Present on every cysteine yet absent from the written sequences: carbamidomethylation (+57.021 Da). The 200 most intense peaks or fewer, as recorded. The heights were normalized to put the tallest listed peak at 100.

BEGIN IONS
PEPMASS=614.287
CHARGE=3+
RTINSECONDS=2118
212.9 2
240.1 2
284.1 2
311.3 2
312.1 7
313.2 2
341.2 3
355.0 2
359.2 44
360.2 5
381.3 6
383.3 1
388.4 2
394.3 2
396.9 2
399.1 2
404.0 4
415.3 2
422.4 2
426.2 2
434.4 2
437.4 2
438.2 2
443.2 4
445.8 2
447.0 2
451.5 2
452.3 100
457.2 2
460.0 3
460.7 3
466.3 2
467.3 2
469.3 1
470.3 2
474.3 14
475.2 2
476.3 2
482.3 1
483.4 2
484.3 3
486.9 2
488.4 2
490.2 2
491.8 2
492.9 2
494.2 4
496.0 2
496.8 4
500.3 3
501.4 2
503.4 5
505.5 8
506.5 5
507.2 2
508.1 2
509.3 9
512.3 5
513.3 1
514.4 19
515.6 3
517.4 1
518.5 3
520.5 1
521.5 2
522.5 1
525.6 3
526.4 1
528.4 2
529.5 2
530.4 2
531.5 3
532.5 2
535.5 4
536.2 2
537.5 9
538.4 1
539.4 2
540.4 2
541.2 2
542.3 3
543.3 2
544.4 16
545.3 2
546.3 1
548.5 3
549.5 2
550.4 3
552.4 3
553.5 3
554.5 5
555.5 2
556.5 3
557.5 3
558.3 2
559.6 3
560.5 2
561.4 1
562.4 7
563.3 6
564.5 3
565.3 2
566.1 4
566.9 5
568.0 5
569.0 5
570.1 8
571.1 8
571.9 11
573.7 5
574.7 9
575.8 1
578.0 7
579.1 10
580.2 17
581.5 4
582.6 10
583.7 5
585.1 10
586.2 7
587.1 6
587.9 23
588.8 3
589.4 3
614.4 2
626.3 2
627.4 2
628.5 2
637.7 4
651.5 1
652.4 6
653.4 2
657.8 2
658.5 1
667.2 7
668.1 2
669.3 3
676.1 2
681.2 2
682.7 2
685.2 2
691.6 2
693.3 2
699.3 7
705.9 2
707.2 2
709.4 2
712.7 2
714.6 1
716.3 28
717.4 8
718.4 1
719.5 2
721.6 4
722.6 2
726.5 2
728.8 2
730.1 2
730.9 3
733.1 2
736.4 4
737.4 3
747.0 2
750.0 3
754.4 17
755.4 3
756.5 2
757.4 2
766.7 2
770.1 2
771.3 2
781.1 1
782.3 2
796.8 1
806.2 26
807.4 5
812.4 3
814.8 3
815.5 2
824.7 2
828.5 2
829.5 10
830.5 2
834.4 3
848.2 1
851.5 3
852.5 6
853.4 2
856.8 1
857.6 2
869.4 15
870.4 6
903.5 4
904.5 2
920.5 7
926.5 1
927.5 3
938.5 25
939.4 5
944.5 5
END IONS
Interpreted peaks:
y6 709.4
y8 +PP 903.5
y8(2+) 452.3
y10(2+) +PS 544.4
y11(2+) +S 587.9
b4 381.3
b5 +G 438.2
b9 754.4
b10 +P 851.5
b11 +S 938.5
y4 or b6 509.3
b9 isotope 755.4
y8 isotope 904.5
b11 isotope 939.4
Sequence: DPPAGASASPSPPLSSCSR
Confidence in the match: 98%
Mods: only the fixed ones | Molecular formula: C75H121N23O29S

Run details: The study's record names Mus musculus and Rattus norvegicus. Conditions of this sample: material: brain membrane fraction; treatment: affinity purification with anti-NXPH3; method: Orbitrap Elite, CID top10. Protein cleavage by trypsin. Precursors were fragmented using CID. The fragment scans are low resolution (about ±0.5 m/z).